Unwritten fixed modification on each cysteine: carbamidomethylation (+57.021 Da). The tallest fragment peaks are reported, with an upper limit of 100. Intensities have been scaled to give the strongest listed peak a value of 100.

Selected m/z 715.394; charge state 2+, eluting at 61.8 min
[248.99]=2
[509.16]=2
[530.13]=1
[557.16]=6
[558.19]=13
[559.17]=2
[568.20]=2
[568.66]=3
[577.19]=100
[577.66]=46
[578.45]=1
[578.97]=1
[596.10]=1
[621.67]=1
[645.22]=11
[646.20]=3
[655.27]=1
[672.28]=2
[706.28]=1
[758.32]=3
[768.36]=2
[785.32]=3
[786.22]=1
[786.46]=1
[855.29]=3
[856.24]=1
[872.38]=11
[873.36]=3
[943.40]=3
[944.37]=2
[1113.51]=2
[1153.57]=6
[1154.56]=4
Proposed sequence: YIPLANLSPTQGR
Match confidence: 99%
Modifications: none
Calculated mass: 1428.7725 Da
Share of listed intensity explained: 69%
Bonds covered: 4 of 12
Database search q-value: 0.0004
Identified fragments: 645.22 [y6] | 758.32 [y7 +L] | 943.40 [y9 +AN] | 1153.57 [y11 +PL] | 577.19 [y11^2] | 672.28 [b6] | 785.32 [b7 +L] | 568.20 [y11-18^2] | 655.27 [b6-17] | 768.36 [b7-17] | 248.99 [a2] | 558.19 [y5 or b5] | 872.38 [y8 or b8] | 646.20 [y6 M+1] | 786.22 [b7 M+1] | 944.37 [y9 M+1] | 1154.56 [y11 M+1]

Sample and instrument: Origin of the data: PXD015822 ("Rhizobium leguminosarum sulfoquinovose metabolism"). The sample was prepared from Rhizobium cf. leguminosarum. Experimental condition: material: whole cell lysate; treatment: sulfoquinovose. The peptides come from proteins digested with trypsin. Instrument: LTQ Orbitrap Elite, CID. Fragment tolerance: 0.5 m/z.